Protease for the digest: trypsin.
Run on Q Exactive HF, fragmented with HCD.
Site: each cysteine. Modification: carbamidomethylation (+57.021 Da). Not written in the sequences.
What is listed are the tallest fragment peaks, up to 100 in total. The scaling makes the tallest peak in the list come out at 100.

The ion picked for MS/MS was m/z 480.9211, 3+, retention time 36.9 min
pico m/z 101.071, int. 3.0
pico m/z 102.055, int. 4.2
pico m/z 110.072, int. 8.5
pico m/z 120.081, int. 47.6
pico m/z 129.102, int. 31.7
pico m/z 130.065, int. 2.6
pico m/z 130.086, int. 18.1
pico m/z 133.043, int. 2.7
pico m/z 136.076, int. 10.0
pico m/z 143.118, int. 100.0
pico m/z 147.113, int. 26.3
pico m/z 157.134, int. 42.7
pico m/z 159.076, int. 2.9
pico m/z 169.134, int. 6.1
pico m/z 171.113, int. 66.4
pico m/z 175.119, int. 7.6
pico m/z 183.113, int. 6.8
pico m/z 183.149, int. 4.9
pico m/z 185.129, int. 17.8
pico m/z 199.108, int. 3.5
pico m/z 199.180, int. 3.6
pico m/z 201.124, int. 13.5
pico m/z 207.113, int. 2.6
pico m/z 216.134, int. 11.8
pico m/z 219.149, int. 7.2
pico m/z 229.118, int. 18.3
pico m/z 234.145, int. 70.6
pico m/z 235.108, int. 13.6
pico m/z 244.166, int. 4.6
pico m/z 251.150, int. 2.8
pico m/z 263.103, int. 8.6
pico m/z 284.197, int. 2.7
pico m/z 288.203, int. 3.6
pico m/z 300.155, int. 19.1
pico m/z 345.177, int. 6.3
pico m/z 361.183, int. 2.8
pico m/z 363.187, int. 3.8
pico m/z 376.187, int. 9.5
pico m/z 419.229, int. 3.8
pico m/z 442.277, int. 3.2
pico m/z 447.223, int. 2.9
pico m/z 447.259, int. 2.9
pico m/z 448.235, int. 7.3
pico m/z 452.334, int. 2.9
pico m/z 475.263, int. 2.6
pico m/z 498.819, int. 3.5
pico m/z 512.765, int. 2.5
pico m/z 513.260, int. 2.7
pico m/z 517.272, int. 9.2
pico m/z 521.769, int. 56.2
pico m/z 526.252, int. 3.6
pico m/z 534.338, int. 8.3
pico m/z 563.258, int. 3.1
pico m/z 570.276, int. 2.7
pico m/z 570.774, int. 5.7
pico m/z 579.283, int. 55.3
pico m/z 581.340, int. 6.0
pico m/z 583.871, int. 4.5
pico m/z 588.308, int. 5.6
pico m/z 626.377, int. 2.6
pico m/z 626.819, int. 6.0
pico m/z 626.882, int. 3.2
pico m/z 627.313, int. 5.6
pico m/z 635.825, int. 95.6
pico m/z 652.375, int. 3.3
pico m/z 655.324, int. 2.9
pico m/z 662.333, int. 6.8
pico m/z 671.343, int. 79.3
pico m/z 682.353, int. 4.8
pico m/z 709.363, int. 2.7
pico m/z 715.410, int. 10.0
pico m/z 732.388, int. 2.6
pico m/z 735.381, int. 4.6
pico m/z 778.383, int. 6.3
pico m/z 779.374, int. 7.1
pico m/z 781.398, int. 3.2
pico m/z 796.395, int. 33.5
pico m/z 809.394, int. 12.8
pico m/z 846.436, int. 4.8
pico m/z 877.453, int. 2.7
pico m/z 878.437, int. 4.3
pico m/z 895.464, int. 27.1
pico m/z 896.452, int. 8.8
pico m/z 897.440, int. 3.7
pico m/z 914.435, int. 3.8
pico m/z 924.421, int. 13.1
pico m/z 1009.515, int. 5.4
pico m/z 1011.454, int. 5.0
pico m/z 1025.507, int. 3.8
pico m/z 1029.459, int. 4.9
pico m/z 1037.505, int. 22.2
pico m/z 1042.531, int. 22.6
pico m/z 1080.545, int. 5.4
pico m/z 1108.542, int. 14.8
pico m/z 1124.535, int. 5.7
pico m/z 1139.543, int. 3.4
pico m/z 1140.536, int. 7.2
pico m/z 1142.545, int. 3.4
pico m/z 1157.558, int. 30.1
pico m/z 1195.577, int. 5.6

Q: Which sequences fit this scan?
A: VALDFVNRYESK (prob. 0.99)

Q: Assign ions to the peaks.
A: a2 143.12, y10(2+) 635.83, y11(2+) 671.34, y2 234.15, b2 171.11, y8(2+) 521.77, y9(2+) 579.28, imm F 120.08, internal AL-CO 157.13, y6 796.40, y1-H2O 129.10, y9 1157.56, y7 895.46, y1 147.11, y8 1042.53, internal ALD 300.16, internal LD 229.12, y1-NH3 130.09, internal AL 185.13, internal DF-CO 235.11, internal LD-CO 201.12, y2-H2O 216.13, imm Y 136.08, internal LDF 376.19, internal DF 263.10, y7(2+) 448.24, y9-NH3 1140.54, y6-NH3 779.37, y11-H2O(2+) 662.33, y3-H2O 345.18, y6-H2O 778.38, y10-H2O(2+) 626.82, y9-NH3(2+) 570.77, y10-NH3(2+) 627.31, y5 682.35, y7-NH3 878.44, imm E 102.06, y3 363.19, y8-NH3 1025.51, y4 526.25, y9-H2O 1139.54, internal NRYE 563.26, internal ALDF 447.22, y7-H2O 877.45, y9-H2O(2+) 570.28, b3 284.20, y8-NH3(2+) 513.26, y8-H2O(2+) 512.77

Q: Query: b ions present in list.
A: b2 and b3.

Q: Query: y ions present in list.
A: y1, y2, y3, y4, y5, y6, y7, y8, y9, y10 and y11.

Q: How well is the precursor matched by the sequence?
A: Expected m/z 480.9209; deviation +0.4 ppm.